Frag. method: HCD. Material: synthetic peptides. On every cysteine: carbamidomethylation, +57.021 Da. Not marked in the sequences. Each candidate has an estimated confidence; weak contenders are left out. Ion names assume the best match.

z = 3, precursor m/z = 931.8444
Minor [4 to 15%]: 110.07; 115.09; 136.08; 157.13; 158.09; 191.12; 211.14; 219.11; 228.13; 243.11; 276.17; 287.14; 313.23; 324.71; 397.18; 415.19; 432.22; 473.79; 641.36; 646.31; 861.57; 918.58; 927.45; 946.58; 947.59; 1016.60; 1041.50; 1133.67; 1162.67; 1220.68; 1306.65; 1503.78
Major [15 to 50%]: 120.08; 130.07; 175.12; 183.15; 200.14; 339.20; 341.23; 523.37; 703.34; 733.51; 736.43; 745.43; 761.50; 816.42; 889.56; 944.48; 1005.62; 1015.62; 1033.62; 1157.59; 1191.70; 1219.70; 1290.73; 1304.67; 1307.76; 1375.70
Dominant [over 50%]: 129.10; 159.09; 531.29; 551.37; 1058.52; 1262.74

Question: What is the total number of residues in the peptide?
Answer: Residue count: 25.

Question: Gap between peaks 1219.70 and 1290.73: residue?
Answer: The step is 71.03; alanine (A) has residue mass 71.04 and matches it.

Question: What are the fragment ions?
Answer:
- 175.12: y1+
- 432.22: y3+
- 531.29: y4+
- 646.31: y5+
- 703.34: y6+
- 816.42: y7+
- 944.48: y8+
- 1058.52: y9+
- 1157.59: y10+
- 1304.67: y11+
- 1375.70: y12+
- 1503.78: y13+
- 341.23: b3+
- 551.37: b5+
- 324.71: b6++
- 761.50: b7+
- 889.56: b8+
- 946.58: b9+
- 473.79: b9++
- 1033.62: b10+
- 1219.70: b11+
- 1290.73: b12+
- 745.43: b14++
- 158.09: y1-NH3+
- 287.14: y2-NH3+
- 415.19: y3-NH3+
- 927.45: y8-NH3+
- 1041.50: y9-NH3+
- 736.43: b14-H2O++
- 157.13: a2+
- 313.23: a3+
- 523.37: a5+
- 733.51: a7+
- 861.57: a8+
- 918.58: a9+
- 1005.62: a10+
- 1191.70: a11+
- 1262.74: a12+
- 183.15: PI-CO internal
- 191.12: AF-CO internal
- 200.14: AK internal
- 211.14: PI internal
- 219.11: AF internal
- 228.13: VQ internal
- 243.11: NQ internal
- 339.20: PIQ internal
- 120.08: imm. F
- 159.09: imm. W
- 947.59: b9+ iso1

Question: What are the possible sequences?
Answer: AIRPIPIQGSWAKAFVNQLGDVQER [99%]

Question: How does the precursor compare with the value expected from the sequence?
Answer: The m/z calculates to 931.8435, so the error is +1.0 ppm.

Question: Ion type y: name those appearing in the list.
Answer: y1, y3, y4, y5, y6, y7, y8, y9, y10, y11, y12 and y13.

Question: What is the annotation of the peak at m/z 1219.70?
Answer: Peak m/z 1219.70 -> b11+: the first 11 residues (AIRPIPIQGSW), charge 1+.

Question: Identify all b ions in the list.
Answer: b3, b5, b6, b7, b8, b9, b10, b11, b12 and b14.